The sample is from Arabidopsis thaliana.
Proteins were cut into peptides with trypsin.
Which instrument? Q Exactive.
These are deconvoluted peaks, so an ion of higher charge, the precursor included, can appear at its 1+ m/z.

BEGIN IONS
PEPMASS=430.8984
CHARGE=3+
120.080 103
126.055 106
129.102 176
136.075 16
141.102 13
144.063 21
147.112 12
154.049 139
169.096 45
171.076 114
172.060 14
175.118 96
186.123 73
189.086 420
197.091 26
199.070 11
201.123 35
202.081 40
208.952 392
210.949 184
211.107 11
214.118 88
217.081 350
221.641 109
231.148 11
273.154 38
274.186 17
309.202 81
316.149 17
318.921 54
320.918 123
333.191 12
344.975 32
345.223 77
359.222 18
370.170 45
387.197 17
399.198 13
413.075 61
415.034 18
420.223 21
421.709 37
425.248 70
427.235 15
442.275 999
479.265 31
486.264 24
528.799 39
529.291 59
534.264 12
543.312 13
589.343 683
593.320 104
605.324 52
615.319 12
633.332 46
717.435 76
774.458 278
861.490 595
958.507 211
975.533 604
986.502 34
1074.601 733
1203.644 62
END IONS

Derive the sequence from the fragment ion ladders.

Neutral mass 1289.673 Da (precursor m/z 430.8984, 3+).

y ladder (C-terminus first), start = water + proton (19.018):
y1 175.118: +156.100 = R
y2 274.186: +99.068 = V
y3 345.223: +71.037 = A
y4 442.275: +97.052 = P
y5 589.343: +147.068 = F
y6 717.435: +128.092 = K
y7 774.458: +57.023 = G
y8 861.490: +87.032 = S
y9 975.533: +114.043 = N
y10 1074.601: +99.068 = V
y11 1203.644: +129.043 = E
Delta (MH+ - last y): 87.04 = S

We read the b series from the N-terminus, starting from a proton (1.007):
b2 217.081: +216.074 = a mass that would fit C + L/I, or D + T, or E + S
b3 316.149: +99.068 = V

Peptide matched to the spectrum: SEVNSGKFPAVR, computed mass 1289.673 Da.

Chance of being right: 0.99
Annotation: immonium F = 120.080 | internal PA-CO = 141.102 | internal PA = 169.096 | y1 = 175.118 | internal GK = 186.123 | a2 = 189.086 | b2-H2O = 199.070 | internal NS = 202.081 | internal VN = 214.118 | b2 = 217.081 | y4²⁺ = 221.641 | internal SGK = 273.154 | y2 = 274.186 | b3 = 316.149 | internal GKF = 333.191 | y3 = 345.223 | y6²⁺ = 359.222 | internal NSGK = 387.197 | internal SGKF = 420.223 | y4-NH3 = 425.248 | y4 = 442.275 | y9-H2O²⁺ = 479.265 | y10-H2O²⁺ = 528.799 | y10-NH3²⁺ = 529.291 | y5 = 589.343 | y11-H2O²⁺ = 593.320 | y6 = 717.435 | y7 = 774.458 | y8 = 861.490 | y9-NH3 = 958.507 | y9 = 975.533 | y10 = 1074.601 | y11 = 1203.644